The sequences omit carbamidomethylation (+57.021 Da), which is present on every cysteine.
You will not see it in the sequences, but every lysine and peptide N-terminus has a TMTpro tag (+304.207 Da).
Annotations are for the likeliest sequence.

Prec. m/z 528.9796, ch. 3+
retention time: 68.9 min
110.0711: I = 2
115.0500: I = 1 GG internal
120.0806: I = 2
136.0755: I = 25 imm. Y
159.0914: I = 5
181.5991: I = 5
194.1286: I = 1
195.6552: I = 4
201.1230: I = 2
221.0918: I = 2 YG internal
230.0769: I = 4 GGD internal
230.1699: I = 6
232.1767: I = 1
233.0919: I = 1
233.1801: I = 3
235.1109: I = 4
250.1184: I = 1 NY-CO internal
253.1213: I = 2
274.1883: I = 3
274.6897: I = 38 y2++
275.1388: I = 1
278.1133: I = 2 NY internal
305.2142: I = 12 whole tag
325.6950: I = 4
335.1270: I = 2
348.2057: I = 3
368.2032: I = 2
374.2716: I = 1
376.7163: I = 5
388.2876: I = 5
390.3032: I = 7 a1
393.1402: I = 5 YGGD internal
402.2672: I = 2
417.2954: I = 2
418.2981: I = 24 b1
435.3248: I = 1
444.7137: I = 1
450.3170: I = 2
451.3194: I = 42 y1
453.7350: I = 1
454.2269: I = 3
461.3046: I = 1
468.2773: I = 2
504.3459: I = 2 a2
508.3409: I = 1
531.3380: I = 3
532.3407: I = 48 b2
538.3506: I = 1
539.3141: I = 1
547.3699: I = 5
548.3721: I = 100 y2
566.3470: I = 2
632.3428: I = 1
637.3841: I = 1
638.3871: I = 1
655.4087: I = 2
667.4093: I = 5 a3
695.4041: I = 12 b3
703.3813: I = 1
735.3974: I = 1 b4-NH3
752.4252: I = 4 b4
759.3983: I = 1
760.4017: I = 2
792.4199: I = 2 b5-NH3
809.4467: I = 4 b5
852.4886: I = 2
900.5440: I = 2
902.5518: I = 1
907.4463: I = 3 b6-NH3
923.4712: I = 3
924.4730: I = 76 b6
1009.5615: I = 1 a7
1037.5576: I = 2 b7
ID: INYGGDIPK
Est. probability: 99%
Modified residues: only the fixed ones; Formula: C60[13C]14H119N13[15N]4O20; Calculated monoisotopic mass: 1583.9168 Da; Precursor mass error: +0.1 ppm; Intensity explained: 80%; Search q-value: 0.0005; Taxon: Mus musculus; Residues the ladder does not order: none

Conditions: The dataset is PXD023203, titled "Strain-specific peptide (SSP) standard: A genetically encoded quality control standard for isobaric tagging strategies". The sample comes from Mus musculus. The peptides come from proteins digested with trypsin. Instrument: Orbitrap Eclipse (fragmentation by HCD).